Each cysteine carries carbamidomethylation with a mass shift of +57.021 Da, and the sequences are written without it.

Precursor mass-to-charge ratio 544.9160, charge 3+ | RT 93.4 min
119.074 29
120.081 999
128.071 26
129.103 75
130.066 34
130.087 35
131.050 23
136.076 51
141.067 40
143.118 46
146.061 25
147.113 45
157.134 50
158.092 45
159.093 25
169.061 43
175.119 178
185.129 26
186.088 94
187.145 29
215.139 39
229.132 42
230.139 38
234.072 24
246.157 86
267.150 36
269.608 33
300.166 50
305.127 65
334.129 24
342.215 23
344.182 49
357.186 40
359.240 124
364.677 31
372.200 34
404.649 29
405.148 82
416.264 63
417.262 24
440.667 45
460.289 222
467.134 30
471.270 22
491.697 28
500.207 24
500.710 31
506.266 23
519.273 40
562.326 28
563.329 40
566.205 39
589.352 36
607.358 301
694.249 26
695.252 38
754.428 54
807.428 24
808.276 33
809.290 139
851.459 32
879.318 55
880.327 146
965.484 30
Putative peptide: ANINVENAFFTLAR with an iron(III) ion in place of three protons (+52.911 Da) (unlocalised) (90%)
Source protein: Ras-related protein Rab-8A (RAB8A, P61006); Position in protein: 154-167; Protein's organism: Homo sapiens; Neutral mass: 1631.726 Da
Matched peaks: 120.081: immonium F; 157.134: internal-LA-CO; 158.092: a2; 169.061: b2-NH3; 175.119: y1; 185.129: internal-LA; 186.088: b2; 187.145: internal-TL-CO; 215.139: internal-TL; 229.132: y2-NH3; 246.157: y2; 342.215: y3-NH3; 359.240: y3; 460.289: y4; 589.352: y5-H2O; 607.358: y5; 754.428: y6; 808.276: b7; 879.318: b8

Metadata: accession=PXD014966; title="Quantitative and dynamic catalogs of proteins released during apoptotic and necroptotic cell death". The analysed material came from Homo sapiens. Conditions of this sample: treatment: vehicle (DMSO); time: 7 h; method: label-free. Digested with trypsin. The fragments were produced by HCD.